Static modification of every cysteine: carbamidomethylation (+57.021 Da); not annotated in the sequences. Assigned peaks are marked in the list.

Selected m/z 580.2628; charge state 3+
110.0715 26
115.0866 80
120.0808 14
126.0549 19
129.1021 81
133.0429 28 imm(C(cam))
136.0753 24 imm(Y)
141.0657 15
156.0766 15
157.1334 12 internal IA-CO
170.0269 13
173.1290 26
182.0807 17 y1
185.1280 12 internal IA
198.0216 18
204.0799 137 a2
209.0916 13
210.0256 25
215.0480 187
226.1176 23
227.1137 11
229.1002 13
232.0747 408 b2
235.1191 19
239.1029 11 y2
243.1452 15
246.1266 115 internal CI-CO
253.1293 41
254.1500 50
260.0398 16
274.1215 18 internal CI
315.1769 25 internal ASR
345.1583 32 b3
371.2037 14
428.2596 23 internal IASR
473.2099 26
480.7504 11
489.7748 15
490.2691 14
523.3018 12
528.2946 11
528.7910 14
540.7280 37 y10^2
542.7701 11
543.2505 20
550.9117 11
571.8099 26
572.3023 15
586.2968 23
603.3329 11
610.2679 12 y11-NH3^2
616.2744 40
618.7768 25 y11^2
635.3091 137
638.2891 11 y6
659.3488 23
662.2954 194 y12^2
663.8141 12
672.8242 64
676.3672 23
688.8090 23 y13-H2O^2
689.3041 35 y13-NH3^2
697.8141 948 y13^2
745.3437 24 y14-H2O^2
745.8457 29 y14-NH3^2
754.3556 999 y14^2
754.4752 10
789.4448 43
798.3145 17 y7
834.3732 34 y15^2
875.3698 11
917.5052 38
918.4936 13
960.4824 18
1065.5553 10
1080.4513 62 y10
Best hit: ACIASRPGQCGRADGY
Confidence in the match: 99%
Formula: C69H111N25O24S2
Calculated mass: 1737.7675 Da
Bonds covered: 10 of 15
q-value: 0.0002
Protein: Small ribosomal subunit protein eS8 (RPS8, P62241)
Residues: 173-188
Observed mass: 1737.767 Da
Stretches of unproven order: P7-Q9, G11-D14

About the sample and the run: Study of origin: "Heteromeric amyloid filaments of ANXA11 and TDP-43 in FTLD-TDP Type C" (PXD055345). Biological source: Homo sapiens. Experimental condition: material: prefrontal cortex, sarkosyl-insoluble filament extract; clinical group: FTLD-TDP type C; extract: sarkosyl-insoluble, chymotrypsin digest; fraction: 2. The peptides come from proteins digested with chymotrypsin. Measured on Q Exactive Plus (HCD).